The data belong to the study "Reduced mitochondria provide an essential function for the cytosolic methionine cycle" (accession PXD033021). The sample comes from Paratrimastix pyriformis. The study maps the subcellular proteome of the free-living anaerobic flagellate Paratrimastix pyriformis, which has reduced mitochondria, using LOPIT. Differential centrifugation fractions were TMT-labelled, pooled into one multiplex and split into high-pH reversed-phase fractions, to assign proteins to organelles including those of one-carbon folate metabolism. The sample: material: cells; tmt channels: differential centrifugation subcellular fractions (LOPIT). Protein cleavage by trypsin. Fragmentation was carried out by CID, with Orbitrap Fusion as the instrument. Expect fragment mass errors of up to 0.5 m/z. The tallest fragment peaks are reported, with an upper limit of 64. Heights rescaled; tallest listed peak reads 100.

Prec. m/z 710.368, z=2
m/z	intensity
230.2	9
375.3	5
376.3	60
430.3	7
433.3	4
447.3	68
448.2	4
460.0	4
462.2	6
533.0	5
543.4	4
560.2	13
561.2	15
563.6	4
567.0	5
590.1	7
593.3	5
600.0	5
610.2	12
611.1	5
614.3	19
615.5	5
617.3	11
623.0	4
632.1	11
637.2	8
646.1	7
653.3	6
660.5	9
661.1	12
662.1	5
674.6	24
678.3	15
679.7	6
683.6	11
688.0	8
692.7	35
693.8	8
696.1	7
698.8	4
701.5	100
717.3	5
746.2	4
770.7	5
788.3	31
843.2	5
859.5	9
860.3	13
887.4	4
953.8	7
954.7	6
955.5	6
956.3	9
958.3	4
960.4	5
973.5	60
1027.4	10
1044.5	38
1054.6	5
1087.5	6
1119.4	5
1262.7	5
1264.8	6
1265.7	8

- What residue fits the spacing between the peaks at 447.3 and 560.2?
  Between the peaks lies a gap of 112.9, matching leucine or isoleucine (L/I), for which the residue mass is 113.1.

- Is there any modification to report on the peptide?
  Yes, the following: acetylation on the N-terminus and a TMT 6/10/11-plex tag on K12.

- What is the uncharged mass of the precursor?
  Evaluating 2 × (m/z − 1.00728) gives 1418.721 Da.

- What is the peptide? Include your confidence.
  1) [Acetyl]-GSTGDTANNLAK[TMT6plex] (prob. 0.99)

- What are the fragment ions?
  376.3: y1
447.3: y2
448.2: y2 13C
460.0: b5
560.2: y3
561.2: b6
567.0: y9^2
614.3: b7-H2O
617.3: y10^2
632.1: b7
661.1: y11^2
674.6: y4
701.5: p-H2O^2
746.2: b8
788.3: y5
843.2: b9-NH3
859.5: y6
860.3: b9
955.5: b10-H2O
956.3: b10-NH3
973.5: b10
1027.4: b11-NH3
1044.5: b11